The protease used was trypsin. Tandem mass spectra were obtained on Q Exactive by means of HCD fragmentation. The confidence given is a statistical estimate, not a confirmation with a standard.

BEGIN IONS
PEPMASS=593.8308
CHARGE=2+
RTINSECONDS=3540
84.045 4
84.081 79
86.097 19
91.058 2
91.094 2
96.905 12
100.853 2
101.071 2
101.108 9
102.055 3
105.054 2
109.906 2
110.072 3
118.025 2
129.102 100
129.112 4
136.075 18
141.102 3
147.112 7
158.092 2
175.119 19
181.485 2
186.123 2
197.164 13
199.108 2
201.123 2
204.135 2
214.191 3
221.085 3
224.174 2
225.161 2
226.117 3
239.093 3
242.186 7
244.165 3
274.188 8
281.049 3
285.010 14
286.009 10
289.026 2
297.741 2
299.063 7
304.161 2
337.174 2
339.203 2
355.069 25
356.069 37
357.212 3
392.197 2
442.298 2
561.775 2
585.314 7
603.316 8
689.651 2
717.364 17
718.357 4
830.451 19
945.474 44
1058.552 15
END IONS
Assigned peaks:
y1 +R: 175.119
y2 +V: 274.188
y5 +NTN: 603.316
y6 +N: 717.364
y7 +I: 830.451
y8 +D: 945.474
y9 +I: 1058.552
b2 +KI: 242.186
b3 +D: 357.212
y1-NH3: 158.092
b2-H2O: 224.174
b2-NH3: 225.161
b3-H2O: 339.203
a1: 101.108
a2: 214.191
p-NH3^2: 585.314
imm. K-NH3: 84.081
imm. L/I: 86.097
imm. R: 129.112
What it could be: {"KIDINNTNVR": "85%", "KIDLNNTNVR": "15%"}
These differ only by I and L, which have the same mass.
Mods: none
Chemical formula: C49H87N17O17
Calculated monoisotopic mass: 1185.6466 Da
Precursor mass error: +0.4 ppm
Neutral mass: 1185.647 Da
Stretches of unproven order: N6-N8